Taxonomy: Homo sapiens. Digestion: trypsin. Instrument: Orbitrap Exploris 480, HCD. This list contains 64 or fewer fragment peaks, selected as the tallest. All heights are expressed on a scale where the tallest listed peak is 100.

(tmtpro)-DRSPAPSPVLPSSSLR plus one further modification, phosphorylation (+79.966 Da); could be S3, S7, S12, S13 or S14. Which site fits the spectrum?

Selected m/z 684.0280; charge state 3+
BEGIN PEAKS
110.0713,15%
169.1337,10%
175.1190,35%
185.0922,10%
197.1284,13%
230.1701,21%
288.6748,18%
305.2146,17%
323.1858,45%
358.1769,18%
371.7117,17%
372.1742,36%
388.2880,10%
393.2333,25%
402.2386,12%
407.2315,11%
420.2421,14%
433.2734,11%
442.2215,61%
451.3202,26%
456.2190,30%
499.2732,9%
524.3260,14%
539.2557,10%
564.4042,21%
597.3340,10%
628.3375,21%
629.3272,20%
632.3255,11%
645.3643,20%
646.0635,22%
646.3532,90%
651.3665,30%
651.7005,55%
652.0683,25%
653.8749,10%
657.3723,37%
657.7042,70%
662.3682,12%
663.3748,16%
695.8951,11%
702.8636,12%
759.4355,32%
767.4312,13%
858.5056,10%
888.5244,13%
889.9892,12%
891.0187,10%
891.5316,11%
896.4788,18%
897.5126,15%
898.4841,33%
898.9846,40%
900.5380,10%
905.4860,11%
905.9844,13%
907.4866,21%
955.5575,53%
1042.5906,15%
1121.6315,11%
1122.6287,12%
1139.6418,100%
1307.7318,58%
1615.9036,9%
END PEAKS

Ion(s) b(3)²⁺ at 372.1742, y(11) at 1139.6418 and y(13) at 1307.7318: match for S3, no match for S7. Ion evidence (b(3)²⁺ at 372.1742, y(9) at 955.5575 and y(11) at 1139.6418) fits S3, not S12. b(3)²⁺ at 372.1742, y(9) at 955.5575 and y(11) at 1139.6418: consistent with S3, not with S13. It sits on S3: (tmtpro)-DRS(ph)PAPSPVLPSSSLR.

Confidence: near certain
Fragment assignments: PV-CO internal 169.1337 | y(1) 175.1190 | PS internal 185.0922 | PV internal 197.1284 | b(2)²⁺ 288.6748 | intact tag 305.2146 | b(3)-H3PO4²⁺ 323.1858 | b(4)-H3PO4²⁺ 371.7117 | b(3)²⁺ 372.1742 | b(5)-H3PO4²⁺ 407.2315 | b(1) 420.2421 | b(5)²⁺ 456.2190 | b(7)-H3PO4²⁺ 499.2732 | b(7)-H2O²⁺ 539.2557 | b(9)-H3PO4²⁺ 597.3340 | y(6)-H2O 628.3375 | y(6)-NH3 629.3272 | b(3)-H3PO4 645.3643 | y(6) 646.3532 | prec-H3PO4³⁺ 651.3665 | prec-H3PO4³⁺ isotope 651.7005 | b(10)-H3PO4²⁺ 653.8749 | b(10)²⁺ 702.8636 | y(7) 759.4355 | y(8) 858.5056 | y(9) 955.5575 | y(10) 1042.5906 | y(11)-H2O 1121.6315 | y(11)-H2O isotope 1122.6287 | y(11) 1139.6418 | y(13) 1307.7318